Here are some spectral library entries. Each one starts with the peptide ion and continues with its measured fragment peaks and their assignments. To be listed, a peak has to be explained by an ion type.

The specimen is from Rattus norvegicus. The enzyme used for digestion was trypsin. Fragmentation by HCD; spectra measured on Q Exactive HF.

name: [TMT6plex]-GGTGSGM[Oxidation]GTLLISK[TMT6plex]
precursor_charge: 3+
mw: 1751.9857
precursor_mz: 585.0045
peak | mass | INTENSITY | ion
----- | ----- | ----- | -----
1 | 230.171 | 799 | tag ion
2 | 376.276 | 925 | y1
3 | 463.309 | 1000 | y2
4 | 576.395 | 755 | y3
5 | 589.318 | 74 | b5
6 | 646.339 | 233 | b6
7 | 689.480 | 435 | y4
8 | 793.377 | 81 | b7
9 | 802.564 | 95 | y5
10 | 933.428 | 178 | b9-H2O
11 | 951.447 | 151 | b9
12 | 1064.534 | 138 | b10
Confidence in the match: secure, 99%